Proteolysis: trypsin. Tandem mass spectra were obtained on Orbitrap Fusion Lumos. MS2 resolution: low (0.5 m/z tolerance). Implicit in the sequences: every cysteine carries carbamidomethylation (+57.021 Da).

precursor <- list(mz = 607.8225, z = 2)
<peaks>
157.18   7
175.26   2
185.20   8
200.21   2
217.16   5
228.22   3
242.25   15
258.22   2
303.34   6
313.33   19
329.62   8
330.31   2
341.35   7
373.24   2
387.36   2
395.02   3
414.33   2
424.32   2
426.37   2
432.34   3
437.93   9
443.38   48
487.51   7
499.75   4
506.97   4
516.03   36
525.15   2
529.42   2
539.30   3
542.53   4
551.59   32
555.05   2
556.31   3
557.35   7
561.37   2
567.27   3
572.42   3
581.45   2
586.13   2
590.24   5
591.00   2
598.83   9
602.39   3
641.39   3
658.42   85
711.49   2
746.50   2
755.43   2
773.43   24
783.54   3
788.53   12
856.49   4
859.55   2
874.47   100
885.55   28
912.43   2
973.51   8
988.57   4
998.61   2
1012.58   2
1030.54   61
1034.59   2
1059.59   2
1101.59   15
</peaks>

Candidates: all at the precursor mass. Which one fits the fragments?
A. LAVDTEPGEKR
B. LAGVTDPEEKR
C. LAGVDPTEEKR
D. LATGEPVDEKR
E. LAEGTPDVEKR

B.

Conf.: confident
Interpreted peaks: y1 (175.26), b2 (185.20), b3 (242.25), y2 (303.34), a4 (313.33), b4 (341.35), b5-H2O (424.32), y3 (432.34), y7++ (437.93), y9++ (516.03), a6 (529.42), b6-H2O (539.30), y10++ (551.59), b6 (557.35), y4 (561.37), precursor-H2O++ (598.83), y5-NH3 (641.39), y5 (658.42), y6 (773.43), b8 (783.54), y7-H2O (856.49), y7 (874.47), b9 (912.43), y8 (973.51), y9 (1030.54), y10 (1101.59)